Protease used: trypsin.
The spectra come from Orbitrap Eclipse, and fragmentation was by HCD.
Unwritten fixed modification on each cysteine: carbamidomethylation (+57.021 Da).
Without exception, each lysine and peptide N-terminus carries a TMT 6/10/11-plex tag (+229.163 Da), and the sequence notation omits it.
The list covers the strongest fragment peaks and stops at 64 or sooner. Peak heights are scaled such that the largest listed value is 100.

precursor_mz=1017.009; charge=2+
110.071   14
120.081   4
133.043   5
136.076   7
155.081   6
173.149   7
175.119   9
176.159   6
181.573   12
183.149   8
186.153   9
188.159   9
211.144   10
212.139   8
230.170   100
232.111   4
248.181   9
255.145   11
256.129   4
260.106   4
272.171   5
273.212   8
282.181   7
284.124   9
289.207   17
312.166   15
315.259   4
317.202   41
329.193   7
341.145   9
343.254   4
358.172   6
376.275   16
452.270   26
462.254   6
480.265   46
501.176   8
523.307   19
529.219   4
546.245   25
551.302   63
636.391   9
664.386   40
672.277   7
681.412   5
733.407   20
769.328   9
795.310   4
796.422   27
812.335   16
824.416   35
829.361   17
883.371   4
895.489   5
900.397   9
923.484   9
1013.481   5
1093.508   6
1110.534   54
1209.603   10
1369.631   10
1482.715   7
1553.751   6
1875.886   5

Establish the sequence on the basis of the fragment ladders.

Neutral precursor mass: 2032.003 Da, from m/z 1017.009 at charge 2+.

Reading from the C-terminal end, the y series starts at water plus a proton (19.018):
y1 175.119: +156.101 = R
y2 272.171: +97.052 = P
y3 329.193: +57.022 = G
y5 546.245: +217.052 = a gap that could be C(+57.02) + G
y(n) 829.361: +283.116 = a gap that could be P + W
y(n) 900.397: +71.036 = A
y(n) 1013.481: +113.084 = L/I
y(n) 1110.534: +97.053 = P
y(n) 1209.603: +99.069 = V
y(n) 1369.631: +160.028 = C(+57.02)
y(n) 1482.715: +113.084 = L/I
y(n) 1553.751: +71.036 = A
Intact peptide (MH+) less the final y ion: 479.26 = a gap that could be S + Y, after taking off the terminal +229.16

Starting from a proton (1.007), the b series reads from the N-terminus:
b1 317.202: +316.195 = S with the terminal +229.16
b2 480.265: +163.063 = Y
b3 551.302: +71.037 = A
b4 664.386: +113.084 = L/I
b5 824.416: +160.030 = C(+57.02)
b6 923.484: +99.068 = V

These singly charged ions give only part of the sequence: SYALCVPLA<gap 283.116><gap 217.052>GPR. Leu and Ile weigh the same, so both are written L.

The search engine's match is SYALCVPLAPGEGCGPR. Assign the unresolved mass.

283.116 = PGE (calculated 283.117)
217.052 = GC[+57.0215] (calculated 217.052)
The whole peptide comes to 2032.007 Da, against 2032.003 measured.

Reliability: near certain
Ions assigned: {"175.119": "y1", "272.171": "y2", "329.193": "y3", "546.245": "y5", "829.361": "y8", "900.397": "y9", "1013.481": "y10", "1110.534": "y11", "1209.603": "y12", "1369.631": "y13", "1482.715": "y14", "1553.751": "y15", "317.202": "b1", "480.265": "b2", "551.302": "b3", "664.386": "b4", "824.416": "b5", "923.484": "b6", "255.145": "y2-NH3", "312.166": "y3-NH3", "529.219": "y5-NH3", "812.335": "y8-NH3", "883.371": "y9-NH3", "1093.508": "y11-NH3", "462.254": "b2-H2O", "289.207": "a1", "452.270": "a2", "523.307": "a3", "636.391": "a4", "796.422": "a5", "895.489": "a6", "155.081": "PG internal", "183.149": "PL-CO internal", "211.144": "PL internal", "232.111": "CV-CO internal", "260.106": "CV internal", "282.181": "PLA internal", "284.124": "PGE internal", "341.145": "PGEG internal", "501.176": "PGEGC internal", "133.043": "immonium C(cam)", "136.076": "immonium Y", "230.170": "cleaved tag"}